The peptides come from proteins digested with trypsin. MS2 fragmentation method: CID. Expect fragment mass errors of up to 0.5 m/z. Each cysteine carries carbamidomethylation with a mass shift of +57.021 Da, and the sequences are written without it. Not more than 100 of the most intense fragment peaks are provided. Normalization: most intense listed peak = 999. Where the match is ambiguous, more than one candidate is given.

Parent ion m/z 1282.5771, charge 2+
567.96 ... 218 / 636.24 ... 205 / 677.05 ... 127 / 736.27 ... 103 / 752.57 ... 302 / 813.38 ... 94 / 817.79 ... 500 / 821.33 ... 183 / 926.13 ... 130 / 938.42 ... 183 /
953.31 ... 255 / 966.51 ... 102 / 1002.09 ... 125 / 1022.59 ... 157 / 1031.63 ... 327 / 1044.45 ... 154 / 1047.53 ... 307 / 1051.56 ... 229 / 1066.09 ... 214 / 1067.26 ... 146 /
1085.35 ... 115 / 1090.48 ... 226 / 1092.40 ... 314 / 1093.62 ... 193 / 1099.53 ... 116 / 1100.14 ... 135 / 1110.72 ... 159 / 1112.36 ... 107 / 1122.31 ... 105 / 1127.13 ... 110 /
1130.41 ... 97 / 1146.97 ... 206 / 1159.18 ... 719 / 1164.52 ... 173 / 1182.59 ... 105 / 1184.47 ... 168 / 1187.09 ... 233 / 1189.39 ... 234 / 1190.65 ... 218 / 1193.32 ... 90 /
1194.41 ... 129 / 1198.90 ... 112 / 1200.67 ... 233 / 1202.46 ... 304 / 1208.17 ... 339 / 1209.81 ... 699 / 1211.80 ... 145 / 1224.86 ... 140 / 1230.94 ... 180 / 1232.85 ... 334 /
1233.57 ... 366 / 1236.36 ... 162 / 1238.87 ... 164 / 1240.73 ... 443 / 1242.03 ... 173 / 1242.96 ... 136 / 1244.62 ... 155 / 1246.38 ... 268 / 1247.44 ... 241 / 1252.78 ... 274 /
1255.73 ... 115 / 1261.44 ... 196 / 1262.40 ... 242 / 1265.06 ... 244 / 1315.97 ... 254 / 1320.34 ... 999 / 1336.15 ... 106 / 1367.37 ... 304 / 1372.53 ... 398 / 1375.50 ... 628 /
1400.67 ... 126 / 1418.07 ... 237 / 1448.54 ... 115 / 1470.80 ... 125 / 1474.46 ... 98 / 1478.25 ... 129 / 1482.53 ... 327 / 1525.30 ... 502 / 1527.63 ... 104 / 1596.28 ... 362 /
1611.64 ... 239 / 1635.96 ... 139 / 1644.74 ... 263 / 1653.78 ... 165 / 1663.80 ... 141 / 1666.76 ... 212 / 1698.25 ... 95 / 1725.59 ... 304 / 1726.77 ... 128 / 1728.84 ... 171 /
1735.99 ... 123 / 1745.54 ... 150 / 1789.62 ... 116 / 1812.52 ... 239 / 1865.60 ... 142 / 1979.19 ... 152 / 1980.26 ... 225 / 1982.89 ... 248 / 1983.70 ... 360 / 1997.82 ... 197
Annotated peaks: 752.57 = y8; 1246.38 = y12; 1375.50 = y13; 1474.46 = y14; 1090.48 = b10; 1189.39 = b11; 1725.59 = b15; 1812.52 = b16; 1982.89 = b18; 821.33 = y9-H2O; 1247.44 = y12 isotope; 1726.77 = b15 isotope; 1983.70 = b18 isotope
Candidates, best first:
1) DFPVPYVNSAVEEDYSAVGGGYTQ (prob. 0.90)
Theoretical neutral mass: 2563.1391 Da; Cleavages seen: 6 of 23; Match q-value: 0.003; Precursor neutral mass: 2563.140 Da